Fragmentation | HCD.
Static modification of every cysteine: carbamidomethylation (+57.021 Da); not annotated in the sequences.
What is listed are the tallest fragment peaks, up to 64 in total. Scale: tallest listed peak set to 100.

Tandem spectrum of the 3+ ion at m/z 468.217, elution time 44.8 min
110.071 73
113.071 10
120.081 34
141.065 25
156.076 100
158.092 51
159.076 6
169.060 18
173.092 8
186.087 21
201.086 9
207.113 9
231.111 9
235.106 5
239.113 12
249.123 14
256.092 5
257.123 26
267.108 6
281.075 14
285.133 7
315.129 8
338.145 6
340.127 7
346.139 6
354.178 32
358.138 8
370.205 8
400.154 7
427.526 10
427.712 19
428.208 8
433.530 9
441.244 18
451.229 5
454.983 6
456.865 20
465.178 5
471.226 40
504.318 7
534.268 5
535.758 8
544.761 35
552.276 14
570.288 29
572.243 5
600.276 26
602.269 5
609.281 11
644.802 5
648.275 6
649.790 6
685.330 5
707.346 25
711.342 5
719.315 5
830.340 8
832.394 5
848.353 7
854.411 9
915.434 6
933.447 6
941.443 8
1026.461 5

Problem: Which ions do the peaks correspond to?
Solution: 156.076 y1, 257.123 y2, 370.205 y3, 441.244 y4, 570.288 y5, 707.346 y6, 354.178 y6++, 854.411 y7, 427.712 y7++, 941.443 y8, 471.226 y8++, 544.761 y9++, 609.281 y10++, 644.802 y11++, 186.087 b2, 315.129 b3, 239.113 y2-H2O, 552.276 y5-H2O, 535.758 y9-H2O++, 600.276 y10-H2O++, 169.060 b2-NH3, 158.092 a2, 173.092 int. AE-CO, 201.086 int. AE, 207.113 int. FS-CO, 235.106 int. FS, 267.108 int. HE, 285.133 int. FH, 338.145 int. HEA, 451.229 int. HEAL, 110.071 immonium H, 120.081 immonium F

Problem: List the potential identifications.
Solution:
* NAEFSFHEALTH 0.99

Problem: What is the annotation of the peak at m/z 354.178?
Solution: Ion y6++ is the peak at m/z 354.178: the last 6 residues (HEALTH), charge 2+.